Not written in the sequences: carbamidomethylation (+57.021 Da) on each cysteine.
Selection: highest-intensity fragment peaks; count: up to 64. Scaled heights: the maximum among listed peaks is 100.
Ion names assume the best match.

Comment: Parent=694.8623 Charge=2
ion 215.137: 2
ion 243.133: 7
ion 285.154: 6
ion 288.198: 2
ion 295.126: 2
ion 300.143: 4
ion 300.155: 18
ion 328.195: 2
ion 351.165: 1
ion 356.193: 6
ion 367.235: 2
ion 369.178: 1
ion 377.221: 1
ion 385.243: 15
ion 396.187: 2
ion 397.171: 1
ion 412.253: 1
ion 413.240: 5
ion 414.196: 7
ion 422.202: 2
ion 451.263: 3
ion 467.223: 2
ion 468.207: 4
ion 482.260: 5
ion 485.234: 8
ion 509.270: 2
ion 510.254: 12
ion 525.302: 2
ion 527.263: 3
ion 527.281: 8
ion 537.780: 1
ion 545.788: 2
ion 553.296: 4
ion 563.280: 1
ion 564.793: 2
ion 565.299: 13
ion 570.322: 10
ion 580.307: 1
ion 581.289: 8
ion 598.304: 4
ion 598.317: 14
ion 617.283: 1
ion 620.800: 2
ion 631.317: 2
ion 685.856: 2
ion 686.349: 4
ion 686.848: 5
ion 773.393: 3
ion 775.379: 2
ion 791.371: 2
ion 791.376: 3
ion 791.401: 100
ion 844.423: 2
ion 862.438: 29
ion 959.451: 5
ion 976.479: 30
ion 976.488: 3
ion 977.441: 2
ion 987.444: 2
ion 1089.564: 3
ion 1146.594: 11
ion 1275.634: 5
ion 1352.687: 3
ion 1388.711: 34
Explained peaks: y2 (288.198) | y3 (451.263) | y4 (565.299) | y6 (791.401) | y7 (862.438) | y8 (976.488) | y9 (1089.564) | y10 (1146.594) | y11 (1275.634) | b2 (243.133) | b3 (300.155) | b4 (413.240) | b5 (527.281) | b6 (598.317) | y6-H2O (773.393) | y7-H2O (844.423) | y8-NH3 (959.451) | y10-H2O++ (564.793) | b5-H2O (509.270) | b5-NH3 (510.254) | b6-H2O (580.307) | b6-NH3 (581.289) | a2 (215.137) | a4 (385.243) | a6 (570.322) | parent-H2O++ (685.856) | parent-NH3++ (686.349) | parent (1388.711) | int GLN (285.154) | int GLNA (356.193) | int EGLN (414.196) | parent-NH3++ isotope (686.848)
Ranked matches:
#1 LEGLNAPENYIR	99%
Calculated monoisotopic mass: 1387.7096 Da; Mass error: +0.3 ppm; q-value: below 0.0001; Protein match: SAGA complex/transcription factor TFIID complex subunit TAF5 (TAF5, P38129); Position in protein: 143-154; Taxon: Saccharomyces cerevisiae; Measured neutral mass: 1387.710 Da; Residues whose order the peaks leave open: P7-E8, I11-R12

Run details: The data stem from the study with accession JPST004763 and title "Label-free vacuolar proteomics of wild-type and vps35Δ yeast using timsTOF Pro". The origin of the sample is Saccharomyces cerevisiae. Protease for the digest: trypsin. These spectra were measured on timsTOF Pro.